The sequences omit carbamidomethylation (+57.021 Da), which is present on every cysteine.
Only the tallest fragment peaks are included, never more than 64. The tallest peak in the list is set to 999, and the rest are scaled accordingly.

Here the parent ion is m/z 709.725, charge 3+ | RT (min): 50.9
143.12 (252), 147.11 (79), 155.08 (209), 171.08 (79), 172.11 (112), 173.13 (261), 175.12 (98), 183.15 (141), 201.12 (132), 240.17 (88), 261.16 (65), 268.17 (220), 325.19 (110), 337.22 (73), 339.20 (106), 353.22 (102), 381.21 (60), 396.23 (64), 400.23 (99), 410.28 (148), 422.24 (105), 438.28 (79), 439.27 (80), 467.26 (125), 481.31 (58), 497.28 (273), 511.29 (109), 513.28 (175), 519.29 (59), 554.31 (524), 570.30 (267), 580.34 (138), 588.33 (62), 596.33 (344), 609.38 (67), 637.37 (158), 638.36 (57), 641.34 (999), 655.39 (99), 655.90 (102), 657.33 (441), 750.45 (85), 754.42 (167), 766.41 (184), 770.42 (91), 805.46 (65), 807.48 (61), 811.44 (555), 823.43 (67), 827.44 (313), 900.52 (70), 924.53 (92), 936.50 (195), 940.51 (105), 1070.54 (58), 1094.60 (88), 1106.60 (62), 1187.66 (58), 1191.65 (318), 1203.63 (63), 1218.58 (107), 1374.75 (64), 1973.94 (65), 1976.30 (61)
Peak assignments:
175.12  y1
400.23  y4
497.28  y5
554.31  y6
641.34  y7
754.42  y8
811.44  y9
924.53  y10
511.29  y11²⁺
1191.65  y13
596.33  y13²⁺
268.17  b3
325.19  b4
438.28  b5
637.37  b8
750.45  b9
807.48  b10
936.50  b11
1106.60  b13
1203.63  b14
143.12  a2
240.17  a3
410.28  a5
155.08  internal-PG
171.08  internal-P(ox)G
173.13  internal-IS-CO
201.12  internal-IS
339.20  internal-PGIA
381.21  internal-P(ox)GPL
396.23  internal-PGIAG
467.26  internal-PGIAGA
Suggested sequence: GLPGIAGALGEP(ox)GPLGISGPPGAR
Probability: 55%
Other candidates: GLPGIAGALGEPGP(ox)LGISGPPGAR (10%)

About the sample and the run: Sampled organism(s): Mus musculus. Protease for the digest: trypsin. Run on Q Exactive, fragmented with HCD.